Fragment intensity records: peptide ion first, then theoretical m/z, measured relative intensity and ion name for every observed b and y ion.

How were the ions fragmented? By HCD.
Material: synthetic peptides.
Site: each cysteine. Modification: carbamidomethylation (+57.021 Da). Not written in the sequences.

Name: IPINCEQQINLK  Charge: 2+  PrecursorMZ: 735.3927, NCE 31
147.113 719 y1
211.144 729 b2
260.197 227 y2
324.228 34 b3
374.240 699 y3
487.324 89 y4
573.782 103 y9²⁺
598.302 57 b5
615.382 119 y5
630.324 21 y10²⁺
678.851 999 y11²⁺
743.441 119 y6
855.403 87 b7
872.484 231 y7
1032.514 142 y8
1096.546 140 b9
1146.557 431 y9
1210.589 246 b10
1259.641 157 y10
1356.694 84 y11

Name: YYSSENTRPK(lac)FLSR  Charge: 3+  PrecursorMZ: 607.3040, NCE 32
175.119 128 y1
327.134 70 b2
375.235 17 y3
410.240 14 y6²⁺
488.290 15 y7²⁺
501.220 16 b8²⁺
538.814 14 y8²⁺
595.836 64 y9²⁺
660.357 62 y10²⁺
703.873 122 y11²⁺
747.389 999 y12²⁺
779.880 3 b12²⁺
819.472 51 y6
828.921 188 y13²⁺

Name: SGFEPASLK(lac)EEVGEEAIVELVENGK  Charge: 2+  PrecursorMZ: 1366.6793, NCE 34
147.113 55 y1
204.134 256 y2
292.129 480 b3
318.177 630 y3
421.172 312 b4
447.220 999 y4
518.225 86 b5
546.288 599 y5
589.262 197 b6
659.372 687 y6
676.294 230 b7
788.415 857 y7
789.378 141 b8
887.483 666 y8
972.494 65 y17²⁺
989.494 135 b9
1000.567 229 y9
1071.604 225 y10
1118.536 112 b10
1200.647 224 y11
1247.579 72 b11
1329.690 141 y12
1386.711 647 y13
1485.780 215 y14
1614.822 117 y15
1743.865 184 y16
1943.981 97 y17
1944.944 77 b18

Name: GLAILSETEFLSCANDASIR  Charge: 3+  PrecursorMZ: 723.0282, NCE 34
171.113 422 b2
175.119 442 y1
242.150 572 b3
288.203 86 y2
355.234 281 b4
375.235 133 y3
446.272 309 y4
561.299 160 y5
675.342 407 y6
746.379 544 y7
906.410 450 y8
993.442 999 y9
1061.551 40 b10
1106.526 316 y10
1253.594 132 y11
1382.637 56 y12
1483.685 41 y13

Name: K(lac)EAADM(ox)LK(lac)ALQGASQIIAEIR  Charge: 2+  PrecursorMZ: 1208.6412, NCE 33
175.119 999 y1
288.203 251 y2
330.166 332 b2
401.203 227 b3
488.283 197 y4
1047.503 189 b8
1057.600 592 y10
1185.659 599 y11
1298.743 458 y12
1369.780 737 y13